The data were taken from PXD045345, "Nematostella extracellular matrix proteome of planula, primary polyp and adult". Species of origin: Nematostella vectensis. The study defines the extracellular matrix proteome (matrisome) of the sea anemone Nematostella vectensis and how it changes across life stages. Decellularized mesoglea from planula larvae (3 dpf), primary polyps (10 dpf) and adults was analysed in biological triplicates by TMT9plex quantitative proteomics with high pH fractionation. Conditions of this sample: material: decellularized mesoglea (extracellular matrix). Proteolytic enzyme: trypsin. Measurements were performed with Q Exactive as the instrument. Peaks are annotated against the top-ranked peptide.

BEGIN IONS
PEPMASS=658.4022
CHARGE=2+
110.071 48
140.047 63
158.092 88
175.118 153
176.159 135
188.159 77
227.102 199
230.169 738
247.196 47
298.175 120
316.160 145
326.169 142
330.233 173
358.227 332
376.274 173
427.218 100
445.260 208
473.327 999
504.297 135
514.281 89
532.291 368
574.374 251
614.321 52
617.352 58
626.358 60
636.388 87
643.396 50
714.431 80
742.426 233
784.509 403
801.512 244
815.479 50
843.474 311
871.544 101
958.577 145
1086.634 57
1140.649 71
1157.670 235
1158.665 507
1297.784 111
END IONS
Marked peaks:
y1: 376.274
y2: 473.327
y3: 574.374
y5: 784.509
y6: 871.544
y7: 958.577
b1: 358.227
b2: 445.260
b3: 532.291
b5: 742.426
b6: 843.474
b3-H2O: 514.281
a1: 330.233
a3: 504.297
a5: 714.431
a6: 815.479
internal SPI: 298.175
whole tag: 230.169
Top candidate: (+229.16)-QSSPITPK(+229.16) (0.99)
Modified residues: a TMT 6/10/11-plex tag on the N-terminus and a TMT 6/10/11-plex tag on K8
Elemental formula: C53[13C]8H104N12[15N]2O17
Error: -1.1 ppm
Matched intensity: 64%
Backbone bonds with an ion: 6 of 7
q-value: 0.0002
Organism: Nematostella vectensis
Observed mass: 1314.790 Da
Order taken from the database: P4-I5